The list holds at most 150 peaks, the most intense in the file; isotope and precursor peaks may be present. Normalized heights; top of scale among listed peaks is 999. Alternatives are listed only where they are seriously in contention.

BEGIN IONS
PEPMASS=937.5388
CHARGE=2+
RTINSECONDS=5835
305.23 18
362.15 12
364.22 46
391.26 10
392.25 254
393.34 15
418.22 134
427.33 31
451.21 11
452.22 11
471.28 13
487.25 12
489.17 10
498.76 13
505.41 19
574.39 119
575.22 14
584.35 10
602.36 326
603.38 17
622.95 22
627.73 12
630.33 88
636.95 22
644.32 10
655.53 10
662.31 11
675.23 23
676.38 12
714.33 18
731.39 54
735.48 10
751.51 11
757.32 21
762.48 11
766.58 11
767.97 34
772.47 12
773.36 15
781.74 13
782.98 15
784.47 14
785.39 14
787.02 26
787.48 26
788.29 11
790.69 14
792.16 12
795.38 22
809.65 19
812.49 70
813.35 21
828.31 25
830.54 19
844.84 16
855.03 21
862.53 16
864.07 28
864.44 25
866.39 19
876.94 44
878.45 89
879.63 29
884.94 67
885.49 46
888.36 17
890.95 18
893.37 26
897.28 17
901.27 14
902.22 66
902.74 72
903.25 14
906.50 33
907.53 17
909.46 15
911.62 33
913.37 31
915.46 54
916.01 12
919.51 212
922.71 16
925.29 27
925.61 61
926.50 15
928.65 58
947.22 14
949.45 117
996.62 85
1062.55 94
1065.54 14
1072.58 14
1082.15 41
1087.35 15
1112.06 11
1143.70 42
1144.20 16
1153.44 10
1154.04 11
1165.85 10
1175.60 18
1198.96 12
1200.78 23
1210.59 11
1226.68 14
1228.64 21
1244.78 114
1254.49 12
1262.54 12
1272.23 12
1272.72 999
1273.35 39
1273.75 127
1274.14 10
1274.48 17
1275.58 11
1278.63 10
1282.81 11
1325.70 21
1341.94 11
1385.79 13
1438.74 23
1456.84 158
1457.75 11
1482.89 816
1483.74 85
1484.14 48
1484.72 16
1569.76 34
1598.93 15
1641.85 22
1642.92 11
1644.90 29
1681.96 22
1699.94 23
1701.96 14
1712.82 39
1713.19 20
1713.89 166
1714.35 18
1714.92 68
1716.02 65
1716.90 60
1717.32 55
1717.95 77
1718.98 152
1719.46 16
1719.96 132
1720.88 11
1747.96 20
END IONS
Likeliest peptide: [TMTpro]-SPIPLLAFTPDAATR
Certainty: very high
Mods: a TMTpro tag on the N-terminus | Molecular formula: C80[13C]7H141N19[15N]2O24 | Calculated monoisotopic mass: 1873.0634 Da | Mass error: -0.2 ppm | Matched intensity: 55% | Cleavages seen: 9 of 14 | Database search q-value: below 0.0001 | Protein: Pyruvate kinase (KY5_1972c, A0A291Q5B4) | Precursor neutral mass: 1873.063 Da | Stretches of unproven order: P2-I3, P4-L5, P10-D11, A12-T14
Matched peaks: 1272.72 -> y12, 1482.89 -> y14, 602.36 -> b3, 392.25 -> b1, 1456.84 -> b11, 418.22 -> y4, 574.39 -> a3, 949.45 -> y9, 1244.78 -> b9, 1062.55 -> y10, 878.45 -> y8, 630.33 -> y6, 1483.74 -> y14 13C, 996.62 -> b7, 812.49 -> b5, 925.61 -> b6, 928.65 -> precursor-H2O^2+, 731.39 -> y7, 364.22 -> a1, 1143.70 -> b8, 879.63 -> y8 13C, 1699.94 -> b14, 1438.74 -> b11-H2O, 636.95 -> y12^2+, 1681.96 -> b14-H2O, 813.35 -> b5 13C, 603.38 -> b3 13C, 393.34 -> b1 13C, 926.50 -> b6 13C, 1457.75 -> b11 13C

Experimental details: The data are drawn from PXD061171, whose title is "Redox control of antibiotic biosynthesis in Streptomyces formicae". Sample organism: Streptomyces formicae. Sample details: material: whole-cell biomass; medium: SFM agar; time: 5 days growth. The digestion used trypsin. Setup: Orbitrap Eclipse, CID. Expect fragment mass errors of up to 0.5 m/z.